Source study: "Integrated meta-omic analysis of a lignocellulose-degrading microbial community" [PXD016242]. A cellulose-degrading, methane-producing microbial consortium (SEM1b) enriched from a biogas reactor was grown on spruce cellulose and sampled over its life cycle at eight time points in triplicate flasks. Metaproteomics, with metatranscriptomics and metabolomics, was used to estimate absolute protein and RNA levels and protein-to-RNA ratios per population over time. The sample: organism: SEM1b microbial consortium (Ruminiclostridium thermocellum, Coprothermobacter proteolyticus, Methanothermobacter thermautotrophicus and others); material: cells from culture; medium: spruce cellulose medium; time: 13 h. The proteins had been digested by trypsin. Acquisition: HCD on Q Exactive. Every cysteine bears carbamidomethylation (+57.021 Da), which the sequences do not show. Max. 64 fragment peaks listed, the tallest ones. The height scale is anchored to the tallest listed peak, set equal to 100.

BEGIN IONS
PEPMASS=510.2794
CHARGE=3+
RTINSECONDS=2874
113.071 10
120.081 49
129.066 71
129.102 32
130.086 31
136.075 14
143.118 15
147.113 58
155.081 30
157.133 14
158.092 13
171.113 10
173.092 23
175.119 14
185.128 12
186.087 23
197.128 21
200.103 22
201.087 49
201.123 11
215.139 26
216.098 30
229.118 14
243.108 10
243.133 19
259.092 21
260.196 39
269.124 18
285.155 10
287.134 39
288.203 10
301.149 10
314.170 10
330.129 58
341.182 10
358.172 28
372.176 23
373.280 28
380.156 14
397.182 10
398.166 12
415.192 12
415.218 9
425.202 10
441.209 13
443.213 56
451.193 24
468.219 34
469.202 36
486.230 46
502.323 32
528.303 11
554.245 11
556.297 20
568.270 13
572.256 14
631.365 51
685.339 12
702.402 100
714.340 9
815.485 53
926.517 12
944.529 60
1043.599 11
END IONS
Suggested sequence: GAATNAVQ(+0.98)IAEELIK, probability 0.99
Modifications: deamidation on Q8
Error: +1.3 ppm
Cleavages seen: 13 of 14
Species: Acetivibrio thermocellus
Explained peaks: y6 at 702.402, b2 at 129.066, y8 at 944.529, y1 at 147.113, AEE internal at 330.129, Q(+0.98)IAE internal at 443.213, y7 at 815.485, y5 at 631.365, AE internal at 201.087, b6 at 486.230, y2 at 260.196, ATN internal at 287.134, b6-17 at 469.202, b6-18 at 468.219, y1-18 at 129.102, y4 at 502.323, y1-17 at 130.086, TN internal at 216.098, AT-18 internal at 155.081, y3 at 373.280, AATN internal at 358.172, Q(+0.98)I-28 internal at 215.139, NA internal at 186.087, AT internal at 173.092, EEL internal at 372.176, b3 at 200.103, EE internal at 259.092, Q(+0.98)I internal at 243.133, ATN-18 internal at 269.124, AV-28 internal at 143.118, VQ(+0.98) internal at 229.118, IA-28 internal at 157.133, NA-28 internal at 158.092, b7-17 at 568.270, y8-18 at 926.517, b5-17 at 398.166, b5 at 415.192, IA internal at 185.128, VQ(+0.98)-28 internal at 201.123, y9 at 1043.599, b4 at 301.149, NAV internal at 285.155, Q(+0.98)IA internal at 314.170, b5-18 at 397.182, AV internal at 171.113, b8 at 714.340